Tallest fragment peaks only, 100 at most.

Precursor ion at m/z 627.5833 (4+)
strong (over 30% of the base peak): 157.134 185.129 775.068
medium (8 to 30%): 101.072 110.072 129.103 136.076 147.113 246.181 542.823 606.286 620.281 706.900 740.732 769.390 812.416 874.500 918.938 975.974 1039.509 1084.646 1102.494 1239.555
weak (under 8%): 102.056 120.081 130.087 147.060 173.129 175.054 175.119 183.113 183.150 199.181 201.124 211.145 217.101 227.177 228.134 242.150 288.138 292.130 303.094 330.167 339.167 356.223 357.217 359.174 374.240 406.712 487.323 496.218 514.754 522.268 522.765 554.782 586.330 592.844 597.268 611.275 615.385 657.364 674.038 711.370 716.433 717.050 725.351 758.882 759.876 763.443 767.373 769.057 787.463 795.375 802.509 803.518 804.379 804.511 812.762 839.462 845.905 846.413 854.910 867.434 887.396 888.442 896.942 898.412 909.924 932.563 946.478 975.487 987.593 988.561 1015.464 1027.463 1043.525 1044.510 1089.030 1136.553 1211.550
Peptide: ALCAEADRLQQSHPLSATQIQVK, probability 99%
Modifications: none
Formula: C106H179N33O35S
Mass error: +3.1 ppm
Explained intensity: 58%
Bond coverage: 16 of 22
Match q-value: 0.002
Source protein: Spectrin alpha chain, non-erythrocytic 1 (SPTAN1, Q13813)
Residues: 313-335
Residues the ladder does not order: A6-R8, L9-H13
Explained peaks:
imm Q	101.072
imm E	102.056
imm H	110.072
y1-18	129.103
y1-17	130.087
internal-CA-28	147.060
y1	147.113
a2	157.134
internal-LS-28	173.129
internal-CA	175.054
internal-LS-18	183.113
internal-PL-28	183.150
b2	185.129
internal-LS	201.124
internal-PL	211.145
internal-LC	217.101
internal-QV	228.134
internal-LQ	242.150
y2	246.181
b3	288.138
y3-17	357.217
b4	359.174
y3	374.240
y4	487.323
y10^2	542.823
y5	615.385
y18^3	674.038
y6	716.433
y19^3	717.050
y20^3	740.732
y21^3	775.068
y7	787.463
y22^3	812.762
y15^2	839.462
y8	874.500
y9	987.593
y10	1084.646

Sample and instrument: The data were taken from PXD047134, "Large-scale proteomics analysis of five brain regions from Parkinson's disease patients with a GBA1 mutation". The sample under study is from Homo sapiens. Recorded for this sample: material: brain tissue; clinical group: idiopathic Parkinson's disease. enzyme=trypsin. Run on Q Exactive HF, fragmented with HCD.